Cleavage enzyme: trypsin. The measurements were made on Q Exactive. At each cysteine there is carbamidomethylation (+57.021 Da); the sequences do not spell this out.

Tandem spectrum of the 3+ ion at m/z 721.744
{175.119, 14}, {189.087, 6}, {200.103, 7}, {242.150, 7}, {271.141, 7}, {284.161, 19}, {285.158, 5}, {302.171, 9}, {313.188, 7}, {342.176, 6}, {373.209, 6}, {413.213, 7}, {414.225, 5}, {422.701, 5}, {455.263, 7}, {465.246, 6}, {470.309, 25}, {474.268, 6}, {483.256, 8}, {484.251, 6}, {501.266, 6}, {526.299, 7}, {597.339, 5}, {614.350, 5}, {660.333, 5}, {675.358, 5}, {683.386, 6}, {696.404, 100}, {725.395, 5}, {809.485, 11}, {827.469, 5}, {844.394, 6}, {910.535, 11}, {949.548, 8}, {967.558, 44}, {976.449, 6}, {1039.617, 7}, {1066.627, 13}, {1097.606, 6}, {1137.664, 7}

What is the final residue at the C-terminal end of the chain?
That is arginine (R).

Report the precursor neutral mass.
2162.210 Da, from (m/z − 1.00728) × 3.

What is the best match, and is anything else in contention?
STLAGAIAAAAQAVGTLPEPVVR, probability 99%

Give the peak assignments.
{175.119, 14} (y1), {189.087, 6} (b2), {200.103, 7} (int(AQ)), {242.150, 7} (int(LAG)), {271.141, 7} (int(AAQ)), {284.161, 19} (b3-H2O), {285.158, 5} (int(AAAA)), {302.171, 9} (b3), {313.188, 7} (int(LAGA)), {342.176, 6} (int(AAAQ)), {373.209, 6} (b4), {413.213, 7} (n/a), {414.225, 5} (n/a), {422.701, 5} (n/a), {455.263, 7} (n/a), {465.246, 6} (n/a), {470.309, 25} (y4), {474.268, 6} (n/a), {483.256, 8} (b6-H2O), {484.251, 6} (n/a), {501.266, 6} (b6), {526.299, 7} (n/a), {597.339, 5} (n/a), {614.350, 5} (b7), {660.333, 5} (n/a), {675.358, 5} (n/a), {683.386, 6} (n/a), {696.404, 100} (y6), {725.395, 5} (n/a), {809.485, 11} (y7), {827.469, 5} (b10), {844.394, 6} (n/a), {910.535, 11} (y8), {949.548, 8} (y9-H2O), {967.558, 44} (y9), {976.449, 6} (n/a), {1039.617, 7} (n/a), {1066.627, 13} (y10), {1097.606, 6} (b13), {1137.664, 7} (y11)

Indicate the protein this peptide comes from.
Putative NAD(P)H nitroreductase (FRAAL0061, Q0RUJ5), residues 56 to 78.

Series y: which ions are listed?
y1, y4, y6, y7, y8, y9, y10 and y11.

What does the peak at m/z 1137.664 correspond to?
Ion: y11. m/z: 1137.664. Corresponds to the last 11 residues (AVGTLPEPVVR), charge 1+.

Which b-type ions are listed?
b2, b3, b4, b6, b7, b10 and b13.